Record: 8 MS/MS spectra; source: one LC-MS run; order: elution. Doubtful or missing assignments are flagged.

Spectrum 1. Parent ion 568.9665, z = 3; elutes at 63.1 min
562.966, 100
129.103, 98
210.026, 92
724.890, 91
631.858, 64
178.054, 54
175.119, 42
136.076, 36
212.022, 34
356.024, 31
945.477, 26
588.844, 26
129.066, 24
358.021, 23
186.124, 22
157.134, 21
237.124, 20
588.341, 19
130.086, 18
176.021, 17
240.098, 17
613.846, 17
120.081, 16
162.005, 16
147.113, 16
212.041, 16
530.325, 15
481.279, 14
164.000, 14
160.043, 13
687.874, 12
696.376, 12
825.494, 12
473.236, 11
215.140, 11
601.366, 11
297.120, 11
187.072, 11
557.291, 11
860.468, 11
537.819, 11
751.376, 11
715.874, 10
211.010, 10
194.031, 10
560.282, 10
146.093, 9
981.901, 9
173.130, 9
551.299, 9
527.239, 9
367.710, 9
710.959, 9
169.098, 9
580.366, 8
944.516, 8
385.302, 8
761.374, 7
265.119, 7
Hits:
1) QQGESTLTSTEIVRR [0.99]
Ion assignments: 175.119 -> y1, 240.098 -> b2-NH3, 297.120 -> b3-NH3, 481.279 -> y8 2+, 537.819 -> y9 2+, 562.966 -> prec-H2O 3+, 588.341 -> y10 2+, 588.844 -> y10 2+ isotope, 631.858 -> y11 2+, 687.874 -> y12-NH3 2+, 696.376 -> y12 2+, 724.890 -> y13 2+, 944.516 -> y8-NH3

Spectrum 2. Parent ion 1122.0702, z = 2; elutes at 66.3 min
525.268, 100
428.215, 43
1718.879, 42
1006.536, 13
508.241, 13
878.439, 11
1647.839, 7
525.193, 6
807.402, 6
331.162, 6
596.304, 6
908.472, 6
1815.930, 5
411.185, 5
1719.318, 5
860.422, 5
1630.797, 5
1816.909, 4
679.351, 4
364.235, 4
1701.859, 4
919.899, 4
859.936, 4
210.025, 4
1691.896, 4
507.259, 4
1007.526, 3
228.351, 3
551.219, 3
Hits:
1) LIHDAEQAKPSTAAVDAPPPTN [0.90]
Ion assignments: 331.162 -> y3, 364.235 -> b3, 411.185 -> y4-NH3, 428.215 -> y4, 507.259 -> y5-H2O, 508.241 -> y5-NH3, 525.268 -> y5, 596.304 -> y6, 807.402 -> b7, 859.936 -> b17 2+, 860.422 -> b8-H2O, 878.439 -> b8, 908.472 -> b18 2+, 1006.536 -> b9, 1647.839 -> b16, 1701.859 -> b17-NH3, 1718.879 -> b17, 1815.930 -> b18

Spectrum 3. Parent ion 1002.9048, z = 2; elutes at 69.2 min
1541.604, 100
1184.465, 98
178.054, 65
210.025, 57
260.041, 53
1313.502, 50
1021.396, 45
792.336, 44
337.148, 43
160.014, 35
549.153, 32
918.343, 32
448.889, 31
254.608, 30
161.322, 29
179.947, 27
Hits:
1) GSGYVNNEYNDGGMEQDR [0.90]
Ion assignments: 792.336 -> y7, 1021.396 -> y9, 1184.465 -> y10, 1313.502 -> y11, 1541.604 -> y13

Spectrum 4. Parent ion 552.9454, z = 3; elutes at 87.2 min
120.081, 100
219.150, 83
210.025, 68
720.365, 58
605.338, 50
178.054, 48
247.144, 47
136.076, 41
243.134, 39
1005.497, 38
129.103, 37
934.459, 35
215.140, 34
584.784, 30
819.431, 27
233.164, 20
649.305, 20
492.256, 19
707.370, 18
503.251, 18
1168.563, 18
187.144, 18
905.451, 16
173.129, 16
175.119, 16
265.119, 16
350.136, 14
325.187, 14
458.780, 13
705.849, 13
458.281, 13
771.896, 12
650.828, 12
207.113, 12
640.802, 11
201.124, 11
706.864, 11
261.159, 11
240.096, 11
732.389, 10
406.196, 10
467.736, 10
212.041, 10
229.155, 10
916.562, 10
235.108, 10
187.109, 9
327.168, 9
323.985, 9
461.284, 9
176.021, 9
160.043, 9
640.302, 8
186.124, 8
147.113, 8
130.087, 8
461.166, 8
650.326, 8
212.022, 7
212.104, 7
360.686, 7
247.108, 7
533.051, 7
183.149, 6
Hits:
1) VFLEYADVDGSSKAR [0.99]
Ion assignments: 120.081 -> immonium F, 136.076 -> immonium Y, 175.119 -> y1, 207.113 -> internal YA-CO, 215.140 -> internal LE-CO, 219.150 -> a2, 233.164 -> internal FL-CO, 235.108 -> internal YA, 243.134 -> internal LE, 247.144 -> b2, 261.159 -> internal FL, 350.136 -> internal YAD, 360.686 -> y7 2+, 406.196 -> internal LEY, 461.284 -> y4, 467.736 -> y9 2+, 503.251 -> y10 2+, 584.784 -> y11 2+, 605.338 -> y6, 640.302 -> y12-H2O 2+, 640.802 -> y12-H2O 2+ isotope, 649.305 -> y12 2+, 705.849 -> y13 2+, 720.365 -> y7, 819.431 -> y8, 934.459 -> y9, 1005.497 -> y10, 1168.563 -> y11

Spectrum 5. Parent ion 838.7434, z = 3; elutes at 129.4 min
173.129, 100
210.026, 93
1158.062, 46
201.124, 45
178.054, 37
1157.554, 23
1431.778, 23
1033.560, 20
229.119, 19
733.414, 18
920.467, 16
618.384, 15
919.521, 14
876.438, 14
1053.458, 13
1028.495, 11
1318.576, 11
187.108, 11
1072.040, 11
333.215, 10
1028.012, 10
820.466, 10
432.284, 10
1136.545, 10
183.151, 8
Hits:
1) SLGDMNDNHVGIDINSVDSVVSVK [0.90]
Ion assignments: 173.129 -> a2, 187.108 -> internal SV, 201.124 -> b2, 229.119 -> internal ID, 333.215 -> y3, 432.284 -> y4, 618.384 -> y6, 733.414 -> y7, 919.521 -> y9, 1033.560 -> y10, 1157.554 -> y22 2+, 1158.062 -> y22 2+ isotope, 1431.778 -> y14

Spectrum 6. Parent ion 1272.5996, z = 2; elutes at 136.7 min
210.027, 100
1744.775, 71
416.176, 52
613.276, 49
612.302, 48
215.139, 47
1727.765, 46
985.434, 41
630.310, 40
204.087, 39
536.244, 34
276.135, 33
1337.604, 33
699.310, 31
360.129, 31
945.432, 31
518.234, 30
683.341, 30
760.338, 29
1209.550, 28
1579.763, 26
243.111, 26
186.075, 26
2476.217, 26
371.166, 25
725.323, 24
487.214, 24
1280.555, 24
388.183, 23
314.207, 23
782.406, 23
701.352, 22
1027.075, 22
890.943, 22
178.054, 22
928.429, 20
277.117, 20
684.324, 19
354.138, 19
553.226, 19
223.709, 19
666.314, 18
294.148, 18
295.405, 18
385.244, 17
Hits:
1) TLVSNDVAPSNWQFGQTYQGGQF [0.50]
2) TLVSNDAVPSNWQFGQTYQGGQF [0.35]
The order of two neighbouring residues is in doubt.
Ion assignments, assuming the first: 215.139 -> b2, 243.111 -> internal QGG, 276.135 -> y2-H2O, 277.117 -> y2-NH3, 294.148 -> y2, 314.207 -> b3, 371.166 -> internal QGGQ, 416.176 -> internal VSND, 536.244 -> y5, 612.302 -> b6-H2O, 613.276 -> b6-NH3, 630.310 -> b6, 699.310 -> y6, 760.338 -> internal PSNWQF, 782.406 -> b8-H2O, 928.429 -> y8, 985.434 -> y9, 1727.765 -> y15-NH3, 1744.775 -> y15

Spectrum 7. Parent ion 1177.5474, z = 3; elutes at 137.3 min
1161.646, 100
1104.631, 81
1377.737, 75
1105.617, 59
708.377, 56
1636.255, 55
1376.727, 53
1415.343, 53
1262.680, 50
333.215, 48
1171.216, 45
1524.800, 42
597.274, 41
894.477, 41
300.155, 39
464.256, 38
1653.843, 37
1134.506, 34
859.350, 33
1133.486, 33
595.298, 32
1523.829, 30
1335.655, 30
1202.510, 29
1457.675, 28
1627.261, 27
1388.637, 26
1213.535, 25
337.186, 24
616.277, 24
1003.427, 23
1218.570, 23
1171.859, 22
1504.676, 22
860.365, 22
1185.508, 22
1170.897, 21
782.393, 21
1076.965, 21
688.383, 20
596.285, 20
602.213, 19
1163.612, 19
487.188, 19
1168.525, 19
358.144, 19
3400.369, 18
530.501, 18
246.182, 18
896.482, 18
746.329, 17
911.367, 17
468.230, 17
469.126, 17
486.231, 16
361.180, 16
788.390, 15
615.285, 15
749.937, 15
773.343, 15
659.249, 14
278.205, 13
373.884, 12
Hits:
1) (ac)-MSKPMEEDTNGKTEEEEFNTGPLSVLMMSVK [0.85]
Ion assignments: 246.182 -> y2, 333.215 -> y3, 358.144 -> internal PME, 464.256 -> y4, 468.230 -> b4-H2O, 486.231 -> b4, 487.188 -> b8-NH3 2+, 595.298 -> y5, 602.213 -> internal PMEED, 708.377 -> y6, 746.329 -> b6, 894.477 -> y8, 1104.631 -> y10, 1161.646 -> y11, 1171.859 -> prec-NH3 3+, 1185.508 -> b20 2+, 1262.680 -> y12, 1376.727 -> y13, 1377.737 -> y13 isotope, 1457.675 -> y26 2+, 1627.261 -> y29-NH3 2+

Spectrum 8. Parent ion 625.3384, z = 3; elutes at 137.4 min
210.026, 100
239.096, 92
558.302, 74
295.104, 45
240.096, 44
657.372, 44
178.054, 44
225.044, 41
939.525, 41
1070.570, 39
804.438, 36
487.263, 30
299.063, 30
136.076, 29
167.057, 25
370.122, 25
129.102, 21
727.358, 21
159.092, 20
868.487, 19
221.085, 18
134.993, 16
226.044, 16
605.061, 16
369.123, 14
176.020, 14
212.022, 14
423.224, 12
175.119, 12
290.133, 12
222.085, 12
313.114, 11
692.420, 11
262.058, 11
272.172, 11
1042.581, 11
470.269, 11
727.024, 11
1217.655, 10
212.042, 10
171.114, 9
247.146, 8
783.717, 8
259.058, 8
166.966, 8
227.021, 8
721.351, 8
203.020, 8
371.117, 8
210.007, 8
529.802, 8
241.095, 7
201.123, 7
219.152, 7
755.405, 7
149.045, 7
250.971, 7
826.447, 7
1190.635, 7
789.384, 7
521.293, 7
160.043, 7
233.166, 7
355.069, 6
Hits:
1) LGADRILEAMFVASQPR [0.99]
Ion assignments: 171.114 -> b2, 175.119 -> y1, 272.172 -> y2, 470.269 -> b9 2+, 487.263 -> y4, 558.302 -> y5, 657.372 -> y6, 804.438 -> y7, 868.487 -> b8, 939.525 -> b9, 1042.581 -> a10, 1070.570 -> b10, 1217.655 -> b11

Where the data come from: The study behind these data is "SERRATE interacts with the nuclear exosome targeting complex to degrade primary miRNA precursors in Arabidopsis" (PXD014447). The sample under study is from Arabidopsis thaliana. The peptides result from digestion with trypsin. Which instrument? Q Exactive.